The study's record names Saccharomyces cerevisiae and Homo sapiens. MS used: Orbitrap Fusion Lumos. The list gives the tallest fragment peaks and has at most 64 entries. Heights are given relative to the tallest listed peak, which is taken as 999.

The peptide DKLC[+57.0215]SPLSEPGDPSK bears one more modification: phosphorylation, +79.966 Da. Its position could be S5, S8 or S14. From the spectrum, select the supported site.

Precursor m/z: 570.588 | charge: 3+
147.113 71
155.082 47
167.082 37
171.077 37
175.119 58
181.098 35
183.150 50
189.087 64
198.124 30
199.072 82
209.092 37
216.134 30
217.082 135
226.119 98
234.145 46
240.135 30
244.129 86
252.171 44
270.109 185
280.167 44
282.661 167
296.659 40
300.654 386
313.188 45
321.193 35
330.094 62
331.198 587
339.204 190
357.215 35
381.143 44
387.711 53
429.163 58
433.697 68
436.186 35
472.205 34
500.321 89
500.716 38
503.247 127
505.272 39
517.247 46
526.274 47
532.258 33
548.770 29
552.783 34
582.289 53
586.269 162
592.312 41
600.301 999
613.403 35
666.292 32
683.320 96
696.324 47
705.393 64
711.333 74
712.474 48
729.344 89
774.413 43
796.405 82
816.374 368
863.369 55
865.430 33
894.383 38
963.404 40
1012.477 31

S5 fits y8 at 816.374 and b7 at 894.383; the alternative, S8, fails to. Fits S5, not S14: y6++ at 300.654, y3 at 331.198 and y6 at 600.301. The site is S5: DKLC[+57.0215]S[+79.9663]PLSEPGDPSK.

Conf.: secure
Peak annotations: 147.11 = y1, 155.08 = int PG, 189.09 = int SE-CO, 199.07 = int SE-H2O, 216.13 = a2, 217.08 = int SE, 226.12 = b2-H2O, 234.15 = y2, 244.13 = b2, 270.11 = int PGD, 300.65 = y6++, 313.19 = y3-H2O, 331.20 = y3, 339.20 = b3-H2O, 357.22 = b3, 503.25 = y5, 517.25 = b4, 582.29 = y6-H2O, 586.27 = b5-H3PO4, 600.30 = y6, 683.32 = b6-H3PO4, 711.33 = y7-H2O, 729.34 = y7, 796.41 = b7-H3PO4, 816.37 = y8, 894.38 = b7, 963.40 = b8-H2O, 1012.48 = b9-H3PO4